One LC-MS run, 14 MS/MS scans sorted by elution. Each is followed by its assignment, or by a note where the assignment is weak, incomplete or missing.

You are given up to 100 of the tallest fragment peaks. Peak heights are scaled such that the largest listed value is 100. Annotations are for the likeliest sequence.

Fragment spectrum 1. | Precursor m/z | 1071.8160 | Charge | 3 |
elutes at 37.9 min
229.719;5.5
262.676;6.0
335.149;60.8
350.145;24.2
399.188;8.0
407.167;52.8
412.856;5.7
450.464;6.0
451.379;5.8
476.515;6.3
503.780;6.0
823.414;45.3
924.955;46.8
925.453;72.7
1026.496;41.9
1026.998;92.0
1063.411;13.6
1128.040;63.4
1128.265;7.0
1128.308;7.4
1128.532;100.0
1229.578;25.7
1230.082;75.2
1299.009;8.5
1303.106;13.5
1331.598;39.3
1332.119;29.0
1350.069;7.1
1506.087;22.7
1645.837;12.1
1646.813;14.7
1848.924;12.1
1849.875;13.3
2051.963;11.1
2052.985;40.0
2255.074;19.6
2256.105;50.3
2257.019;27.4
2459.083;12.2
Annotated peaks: none
Top candidate: none found

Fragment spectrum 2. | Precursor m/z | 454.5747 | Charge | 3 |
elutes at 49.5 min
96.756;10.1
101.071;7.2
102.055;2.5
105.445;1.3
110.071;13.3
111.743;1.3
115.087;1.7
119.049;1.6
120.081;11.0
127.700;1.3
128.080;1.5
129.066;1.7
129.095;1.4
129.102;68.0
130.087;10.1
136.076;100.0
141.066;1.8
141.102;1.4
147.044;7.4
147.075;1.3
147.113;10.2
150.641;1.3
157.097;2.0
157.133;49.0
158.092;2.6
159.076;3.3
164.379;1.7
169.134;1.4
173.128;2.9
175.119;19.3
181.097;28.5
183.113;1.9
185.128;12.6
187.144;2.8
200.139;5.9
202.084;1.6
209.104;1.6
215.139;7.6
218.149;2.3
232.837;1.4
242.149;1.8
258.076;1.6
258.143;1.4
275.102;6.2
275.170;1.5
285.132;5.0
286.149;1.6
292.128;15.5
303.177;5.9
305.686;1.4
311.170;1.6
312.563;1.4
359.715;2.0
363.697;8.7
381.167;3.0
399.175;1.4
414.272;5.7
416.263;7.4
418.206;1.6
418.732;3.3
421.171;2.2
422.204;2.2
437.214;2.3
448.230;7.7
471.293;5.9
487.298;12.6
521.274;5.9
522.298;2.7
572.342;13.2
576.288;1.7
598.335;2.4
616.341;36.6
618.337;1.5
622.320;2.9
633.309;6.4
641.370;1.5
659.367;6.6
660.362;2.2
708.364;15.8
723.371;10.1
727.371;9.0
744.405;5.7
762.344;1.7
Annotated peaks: none
Top candidate: none found

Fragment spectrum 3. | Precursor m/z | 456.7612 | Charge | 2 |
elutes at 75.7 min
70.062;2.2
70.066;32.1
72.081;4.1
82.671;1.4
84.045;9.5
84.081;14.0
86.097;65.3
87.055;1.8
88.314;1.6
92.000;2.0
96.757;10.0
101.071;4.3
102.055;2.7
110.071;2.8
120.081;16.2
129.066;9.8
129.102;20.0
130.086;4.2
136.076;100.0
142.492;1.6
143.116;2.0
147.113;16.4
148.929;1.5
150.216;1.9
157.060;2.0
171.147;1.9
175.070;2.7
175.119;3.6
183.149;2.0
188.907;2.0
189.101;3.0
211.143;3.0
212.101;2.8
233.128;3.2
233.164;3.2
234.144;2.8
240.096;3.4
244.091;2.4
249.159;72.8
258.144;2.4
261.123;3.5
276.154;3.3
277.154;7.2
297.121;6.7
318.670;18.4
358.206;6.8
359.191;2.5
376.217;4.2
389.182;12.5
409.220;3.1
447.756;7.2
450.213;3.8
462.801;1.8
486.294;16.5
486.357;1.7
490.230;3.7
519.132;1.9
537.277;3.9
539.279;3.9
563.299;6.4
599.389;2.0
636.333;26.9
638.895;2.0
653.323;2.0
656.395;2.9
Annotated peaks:
ion	m/z
imm. L/I	86.10
imm. P	70.07
y1-H2O	129.10
y4	486.29
y1	147.11
imm. K-NH3	84.08
imm. E-H2O	84.05
precursor-H2O++	447.76
b3-NH3	297.12
a1	101.07
y1-NH3	130.09
b2-NH3	240.10
y2	276.15
b4-H2O	409.22
y6	656.40
imm. E	102.06
y2-H2O	258.14
Top candidate: QQGLPIEK - 0.70

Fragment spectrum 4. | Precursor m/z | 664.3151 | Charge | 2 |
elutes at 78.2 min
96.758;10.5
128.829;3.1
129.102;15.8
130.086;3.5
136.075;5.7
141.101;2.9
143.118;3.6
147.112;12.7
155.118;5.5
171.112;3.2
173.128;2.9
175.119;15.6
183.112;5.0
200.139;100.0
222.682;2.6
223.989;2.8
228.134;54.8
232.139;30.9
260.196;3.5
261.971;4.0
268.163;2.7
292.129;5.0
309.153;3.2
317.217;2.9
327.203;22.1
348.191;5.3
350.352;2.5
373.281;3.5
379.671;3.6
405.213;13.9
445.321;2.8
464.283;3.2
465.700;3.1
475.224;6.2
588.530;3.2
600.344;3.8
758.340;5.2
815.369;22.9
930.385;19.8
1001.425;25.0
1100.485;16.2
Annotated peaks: none
Top candidate: unidentified

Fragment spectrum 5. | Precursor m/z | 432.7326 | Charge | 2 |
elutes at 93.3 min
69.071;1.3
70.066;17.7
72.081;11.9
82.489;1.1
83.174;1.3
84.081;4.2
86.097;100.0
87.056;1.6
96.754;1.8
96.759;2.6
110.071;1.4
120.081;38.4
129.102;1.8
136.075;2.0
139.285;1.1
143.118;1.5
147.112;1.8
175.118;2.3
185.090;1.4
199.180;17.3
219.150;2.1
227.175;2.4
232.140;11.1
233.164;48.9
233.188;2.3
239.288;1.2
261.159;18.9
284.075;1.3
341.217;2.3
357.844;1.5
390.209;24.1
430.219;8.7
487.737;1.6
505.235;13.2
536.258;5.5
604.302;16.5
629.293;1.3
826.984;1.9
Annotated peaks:
ion	m/z
imm. L/I	86.10
a2	233.16
imm. F	120.08
y4	390.21
b2	261.16
y6	604.30
y5	505.24
imm. V	72.08
y1	175.12
Top candidate: LFVDGASR - 0.60

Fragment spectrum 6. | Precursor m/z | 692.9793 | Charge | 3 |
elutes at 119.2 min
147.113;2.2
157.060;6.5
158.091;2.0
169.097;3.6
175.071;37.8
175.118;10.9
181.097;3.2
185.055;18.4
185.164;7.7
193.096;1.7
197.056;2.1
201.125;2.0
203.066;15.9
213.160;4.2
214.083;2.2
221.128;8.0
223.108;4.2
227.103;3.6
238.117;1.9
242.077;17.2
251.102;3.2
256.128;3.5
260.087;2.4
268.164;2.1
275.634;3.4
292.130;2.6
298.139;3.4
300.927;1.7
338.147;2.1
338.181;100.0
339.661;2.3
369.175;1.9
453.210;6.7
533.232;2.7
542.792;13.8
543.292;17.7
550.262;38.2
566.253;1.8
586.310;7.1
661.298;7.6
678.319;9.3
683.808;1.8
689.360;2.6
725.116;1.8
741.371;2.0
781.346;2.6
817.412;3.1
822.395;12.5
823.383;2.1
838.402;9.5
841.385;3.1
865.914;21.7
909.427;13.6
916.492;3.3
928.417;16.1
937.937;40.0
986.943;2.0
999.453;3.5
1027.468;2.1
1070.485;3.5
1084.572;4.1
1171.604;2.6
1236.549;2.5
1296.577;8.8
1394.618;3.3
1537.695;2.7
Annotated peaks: none
Top candidate: no reliable match

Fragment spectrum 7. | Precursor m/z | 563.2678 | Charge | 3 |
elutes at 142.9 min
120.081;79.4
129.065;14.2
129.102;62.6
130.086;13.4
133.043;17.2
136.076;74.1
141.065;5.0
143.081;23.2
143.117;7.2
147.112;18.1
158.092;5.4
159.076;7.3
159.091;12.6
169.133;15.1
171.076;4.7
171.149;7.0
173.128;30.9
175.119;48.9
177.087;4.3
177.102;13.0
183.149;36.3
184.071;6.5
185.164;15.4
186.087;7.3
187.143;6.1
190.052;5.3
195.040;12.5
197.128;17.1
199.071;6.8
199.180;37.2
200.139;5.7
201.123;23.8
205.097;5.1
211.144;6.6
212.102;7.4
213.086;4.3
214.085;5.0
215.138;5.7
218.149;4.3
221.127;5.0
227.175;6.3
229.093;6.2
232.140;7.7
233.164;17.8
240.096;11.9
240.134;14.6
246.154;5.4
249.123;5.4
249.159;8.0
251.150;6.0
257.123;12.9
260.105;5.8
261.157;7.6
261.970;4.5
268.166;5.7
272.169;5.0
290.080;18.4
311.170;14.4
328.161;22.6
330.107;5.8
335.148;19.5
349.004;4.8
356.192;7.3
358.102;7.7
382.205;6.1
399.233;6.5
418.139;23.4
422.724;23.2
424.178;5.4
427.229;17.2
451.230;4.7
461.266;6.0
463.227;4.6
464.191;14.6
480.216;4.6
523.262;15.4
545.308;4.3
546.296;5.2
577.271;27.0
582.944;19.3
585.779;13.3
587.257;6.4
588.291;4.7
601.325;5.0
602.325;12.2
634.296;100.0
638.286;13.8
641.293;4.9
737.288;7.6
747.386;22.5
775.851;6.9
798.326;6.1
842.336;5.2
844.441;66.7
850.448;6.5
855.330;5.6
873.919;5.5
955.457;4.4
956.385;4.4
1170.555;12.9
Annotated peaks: none
Top candidate: not identified

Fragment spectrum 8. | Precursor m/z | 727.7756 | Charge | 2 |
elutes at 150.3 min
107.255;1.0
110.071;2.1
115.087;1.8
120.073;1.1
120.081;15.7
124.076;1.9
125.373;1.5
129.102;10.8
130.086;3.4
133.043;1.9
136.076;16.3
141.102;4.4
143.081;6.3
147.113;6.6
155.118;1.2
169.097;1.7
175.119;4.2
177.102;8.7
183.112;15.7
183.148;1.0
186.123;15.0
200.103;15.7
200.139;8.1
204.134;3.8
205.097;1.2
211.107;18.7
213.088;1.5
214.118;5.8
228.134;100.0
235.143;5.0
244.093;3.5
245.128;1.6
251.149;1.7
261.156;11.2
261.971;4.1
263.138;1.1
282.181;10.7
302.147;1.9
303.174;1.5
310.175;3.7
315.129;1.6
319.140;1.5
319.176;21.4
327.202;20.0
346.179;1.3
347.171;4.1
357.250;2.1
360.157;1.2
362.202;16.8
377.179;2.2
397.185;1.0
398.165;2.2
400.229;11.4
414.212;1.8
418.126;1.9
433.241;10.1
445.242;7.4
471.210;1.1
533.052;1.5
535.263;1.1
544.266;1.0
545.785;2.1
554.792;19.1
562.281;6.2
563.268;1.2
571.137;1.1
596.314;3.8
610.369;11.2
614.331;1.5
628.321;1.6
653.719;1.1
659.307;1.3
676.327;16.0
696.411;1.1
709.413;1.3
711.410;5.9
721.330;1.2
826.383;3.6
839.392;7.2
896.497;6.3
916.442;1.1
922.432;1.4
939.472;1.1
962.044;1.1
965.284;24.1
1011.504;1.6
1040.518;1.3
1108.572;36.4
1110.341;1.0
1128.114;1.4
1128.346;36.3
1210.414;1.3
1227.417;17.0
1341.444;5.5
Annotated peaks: none
Top candidate: not identified

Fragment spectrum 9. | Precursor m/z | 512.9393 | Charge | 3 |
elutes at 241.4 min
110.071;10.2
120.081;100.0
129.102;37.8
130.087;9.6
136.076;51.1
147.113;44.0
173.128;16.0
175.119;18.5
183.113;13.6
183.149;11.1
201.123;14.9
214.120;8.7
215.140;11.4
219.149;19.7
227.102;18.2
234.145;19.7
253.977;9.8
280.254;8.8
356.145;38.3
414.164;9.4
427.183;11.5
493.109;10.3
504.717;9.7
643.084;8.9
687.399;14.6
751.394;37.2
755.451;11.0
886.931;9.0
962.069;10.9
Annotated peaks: none
Top candidate: not identified

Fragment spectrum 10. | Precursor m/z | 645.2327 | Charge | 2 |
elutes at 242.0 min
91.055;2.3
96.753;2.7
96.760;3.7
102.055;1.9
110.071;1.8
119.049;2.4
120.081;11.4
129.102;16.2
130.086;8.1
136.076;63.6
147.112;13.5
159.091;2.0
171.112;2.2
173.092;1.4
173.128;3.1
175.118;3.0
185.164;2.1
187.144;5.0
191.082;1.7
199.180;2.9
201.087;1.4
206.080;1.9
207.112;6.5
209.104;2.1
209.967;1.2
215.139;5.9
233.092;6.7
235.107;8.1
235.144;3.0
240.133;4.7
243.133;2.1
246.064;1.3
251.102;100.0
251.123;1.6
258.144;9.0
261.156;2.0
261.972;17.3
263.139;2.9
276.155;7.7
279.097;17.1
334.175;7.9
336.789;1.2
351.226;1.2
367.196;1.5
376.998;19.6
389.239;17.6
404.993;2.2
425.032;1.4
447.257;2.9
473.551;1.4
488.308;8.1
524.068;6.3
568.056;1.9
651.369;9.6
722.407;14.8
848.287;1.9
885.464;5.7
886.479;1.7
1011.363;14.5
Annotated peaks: none
Top candidate: no confident match

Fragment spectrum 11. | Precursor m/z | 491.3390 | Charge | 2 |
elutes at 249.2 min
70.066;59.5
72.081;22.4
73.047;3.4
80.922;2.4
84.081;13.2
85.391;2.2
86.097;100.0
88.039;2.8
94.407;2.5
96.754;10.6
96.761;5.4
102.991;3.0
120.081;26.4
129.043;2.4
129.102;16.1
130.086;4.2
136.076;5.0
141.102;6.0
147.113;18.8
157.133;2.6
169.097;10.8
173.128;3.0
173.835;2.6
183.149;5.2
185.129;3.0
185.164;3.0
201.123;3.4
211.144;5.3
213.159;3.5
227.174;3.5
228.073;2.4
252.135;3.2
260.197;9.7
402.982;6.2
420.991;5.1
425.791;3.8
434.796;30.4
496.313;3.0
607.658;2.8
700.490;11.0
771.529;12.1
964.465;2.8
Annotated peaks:
ion	m/z
imm. L/I	86.10
imm. P	70.07
y8++	434.80
y1	147.11
y1-H2O	129.10
imm. K-NH3	84.08
y7	771.53
y6	700.49
internal PA	169.10
y2	260.20
internal PA-CO	141.10
b2	211.14
a2	183.15
y1-NH3	130.09
y8-H2O++	425.79
internal LL	227.17
b5	496.31
Top candidate: LPATLLLLK - 0.90
Precursor mass error: +0.0 ppm | Backbone bonds with an ion: 6 of 8 | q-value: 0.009

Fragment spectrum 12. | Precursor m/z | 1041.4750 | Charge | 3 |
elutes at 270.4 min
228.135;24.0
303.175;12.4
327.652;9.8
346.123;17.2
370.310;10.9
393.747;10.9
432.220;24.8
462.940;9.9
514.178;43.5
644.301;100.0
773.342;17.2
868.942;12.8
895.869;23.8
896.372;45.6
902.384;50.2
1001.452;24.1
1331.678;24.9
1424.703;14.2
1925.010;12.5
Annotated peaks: none
Top candidate: unassigned

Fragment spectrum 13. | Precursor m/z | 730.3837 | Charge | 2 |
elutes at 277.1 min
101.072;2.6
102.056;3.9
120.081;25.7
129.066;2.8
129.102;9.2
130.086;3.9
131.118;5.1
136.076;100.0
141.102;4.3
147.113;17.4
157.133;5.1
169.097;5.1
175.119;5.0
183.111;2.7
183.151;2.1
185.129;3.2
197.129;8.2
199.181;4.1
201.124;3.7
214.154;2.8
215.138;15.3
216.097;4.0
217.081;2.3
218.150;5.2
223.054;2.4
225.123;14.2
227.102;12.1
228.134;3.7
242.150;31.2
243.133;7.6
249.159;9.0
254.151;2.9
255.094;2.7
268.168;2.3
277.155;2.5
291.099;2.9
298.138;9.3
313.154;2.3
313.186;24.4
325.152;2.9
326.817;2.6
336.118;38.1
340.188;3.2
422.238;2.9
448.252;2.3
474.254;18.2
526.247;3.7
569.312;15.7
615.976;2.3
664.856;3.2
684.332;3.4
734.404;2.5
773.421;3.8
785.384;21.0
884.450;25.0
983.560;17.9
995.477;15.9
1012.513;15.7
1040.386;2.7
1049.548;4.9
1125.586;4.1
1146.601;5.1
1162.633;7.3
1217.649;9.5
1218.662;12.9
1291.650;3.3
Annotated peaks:
ion	m/z
imm. F	120.08
y4	474.25
y1	147.11
b3	298.14
y1-H2O	129.10
y10	1162.63
b2	169.10
y9	1049.55
a2	141.10
imm. E	102.06
y1-NH3	130.09
b5	526.25
y6	734.40
Top candidate: APEIDLSLFPTEK - 0.80

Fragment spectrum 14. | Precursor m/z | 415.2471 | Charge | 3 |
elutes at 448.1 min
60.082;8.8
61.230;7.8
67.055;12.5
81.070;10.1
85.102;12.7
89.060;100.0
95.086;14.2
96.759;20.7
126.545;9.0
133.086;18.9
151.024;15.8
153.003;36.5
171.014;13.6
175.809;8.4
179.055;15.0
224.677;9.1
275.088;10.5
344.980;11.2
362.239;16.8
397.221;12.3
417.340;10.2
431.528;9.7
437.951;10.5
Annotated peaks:
ion	m/z
y3	362.24
Top candidate: EPKITAIEKSK - 0.45

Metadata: Biological source: Trichoplax sp. H2. The sample: material: whole animals. The digesting enzyme was trypsin. The mass spectrometer used was Q Exactive, with HCD as the fragmentation method.